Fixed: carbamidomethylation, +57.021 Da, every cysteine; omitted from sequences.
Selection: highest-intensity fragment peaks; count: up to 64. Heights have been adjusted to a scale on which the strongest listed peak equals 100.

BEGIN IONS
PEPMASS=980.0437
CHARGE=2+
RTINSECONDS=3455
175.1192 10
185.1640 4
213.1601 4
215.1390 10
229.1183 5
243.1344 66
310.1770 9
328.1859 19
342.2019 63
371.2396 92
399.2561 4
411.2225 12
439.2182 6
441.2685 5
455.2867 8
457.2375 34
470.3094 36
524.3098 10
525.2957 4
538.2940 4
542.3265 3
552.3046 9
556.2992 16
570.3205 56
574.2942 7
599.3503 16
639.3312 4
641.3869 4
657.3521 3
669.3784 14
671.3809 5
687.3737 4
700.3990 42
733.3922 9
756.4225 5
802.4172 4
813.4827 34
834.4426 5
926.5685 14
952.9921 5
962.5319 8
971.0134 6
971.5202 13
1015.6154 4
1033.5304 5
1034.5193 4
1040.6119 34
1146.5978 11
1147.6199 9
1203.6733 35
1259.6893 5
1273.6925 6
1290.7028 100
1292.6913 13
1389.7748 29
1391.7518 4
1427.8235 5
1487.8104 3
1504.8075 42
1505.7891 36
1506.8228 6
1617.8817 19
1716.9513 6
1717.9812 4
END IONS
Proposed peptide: IEVLDVSYNLLTEVPVR
Confidence: 0.99
Intensity explained: 76% | Measured neutral mass: 1958.073 Da | Residues the ladder does not order: I1-E2, P15-V16
Ion assignments:
| m/z | ion |
|---|---|
| 1290.7028 | y11 |
| 371.2396 | y3 |
| 243.1344 | b2 |
| 342.2019 | b3 |
| 570.3205 | b5 |
| 1504.8075 | y13 |
| 700.3990 | y6 |
| 470.3094 | y4 |
| 1203.6733 | y10 |
| 813.4827 | y7 |
| 1040.6119 | y9 |
| 1389.7748 | y12 |
| 328.1859 | internal-VLD |
| 1617.8817 | y14 |
| 599.3503 | y5 |
| 669.3784 | b6 |
| 926.5685 | y8 |
| 971.5202 | precursor-17(2+) |
| 1146.5978 | b10 |
| 215.1390 | a2 |
| 175.1192 | y1 |
| 552.3046 | b5-18 |
| 455.2867 | b4 |
| 1716.9513 | y15 |
| 1273.6925 | y11-17 |
| 229.1183 | internal-EV |
| 1033.5304 | b9 |
| 756.4225 | b7 |
| 1259.6893 | b11 |
| 641.3869 | a6 |
| 213.1601 | internal-VL |
| 185.1640 | internal-VL-28 |

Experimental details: Recorded for this sample: run type: standard. Tandem mass spectra were obtained by HCD. Source: synthetic peptides.